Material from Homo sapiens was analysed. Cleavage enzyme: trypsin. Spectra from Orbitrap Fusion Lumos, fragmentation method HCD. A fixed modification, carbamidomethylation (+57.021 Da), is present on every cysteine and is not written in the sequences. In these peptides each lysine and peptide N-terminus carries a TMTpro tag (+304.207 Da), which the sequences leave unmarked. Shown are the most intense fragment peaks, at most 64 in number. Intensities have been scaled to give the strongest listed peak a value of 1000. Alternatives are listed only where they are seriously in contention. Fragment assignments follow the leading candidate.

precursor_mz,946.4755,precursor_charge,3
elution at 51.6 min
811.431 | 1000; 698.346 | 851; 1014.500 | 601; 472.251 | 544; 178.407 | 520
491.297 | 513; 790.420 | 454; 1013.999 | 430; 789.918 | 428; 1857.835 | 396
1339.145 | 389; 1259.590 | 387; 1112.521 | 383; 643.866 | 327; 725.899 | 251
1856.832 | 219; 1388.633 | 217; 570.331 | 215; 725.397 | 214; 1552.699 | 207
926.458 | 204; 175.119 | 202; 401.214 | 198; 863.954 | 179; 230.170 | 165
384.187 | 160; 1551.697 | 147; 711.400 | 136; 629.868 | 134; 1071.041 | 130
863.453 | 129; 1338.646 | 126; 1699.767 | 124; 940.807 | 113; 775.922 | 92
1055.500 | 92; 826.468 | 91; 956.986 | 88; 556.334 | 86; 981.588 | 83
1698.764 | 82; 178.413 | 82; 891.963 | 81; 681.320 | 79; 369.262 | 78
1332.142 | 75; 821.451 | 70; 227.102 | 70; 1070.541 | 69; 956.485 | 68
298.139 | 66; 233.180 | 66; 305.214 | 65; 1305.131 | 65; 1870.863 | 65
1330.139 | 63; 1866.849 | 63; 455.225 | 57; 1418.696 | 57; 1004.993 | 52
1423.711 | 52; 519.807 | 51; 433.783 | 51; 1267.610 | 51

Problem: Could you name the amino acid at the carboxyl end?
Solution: Arginine (R).

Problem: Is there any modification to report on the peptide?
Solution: No.

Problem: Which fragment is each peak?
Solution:
175.119 y1
401.214 y3
472.251 y4
698.346 y6
811.431 y7
926.458 y8
1055.500 y9
1112.521 y10
1259.590 y11
1388.633 y12
1551.697 y13
1698.764 y14
1856.832 y16
369.262 b1(2+)
433.783 b2(2+)
981.588 b3
491.297 b3(2+)
519.807 b4(2+)
570.331 b5(2+)
643.866 b6(2+)
725.397 b7(2+)
789.918 b8(2+)
863.453 b9(2+)
891.963 b10(2+)
956.485 b11(2+)
1013.999 b12(2+)
1070.541 b13(2+)
1332.142 b18(2+)
384.187 y3-NH3
455.225 y4-NH3
681.320 y6-NH3
1004.993 b12-H2O(2+)
940.807 precursor-NH3(3+)
227.102 internal-PE
298.139 internal-PEA
305.214 intact tag
725.899 b7(2+) 13C
790.420 b8(2+) 13C
863.954 b9(2+) 13C
956.986 b11(2+) 13C
1014.500 b12(2+) 13C
1071.041 b13(2+) 13C
1552.699 y13 13C
1699.767 y14 13C
1857.835 y16 13C

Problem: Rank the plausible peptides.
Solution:
1) KEDGTFYEFGEDIPEAPER (prob. 99%)

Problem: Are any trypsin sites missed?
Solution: Yes, 1; the enzyme did not cut after K1.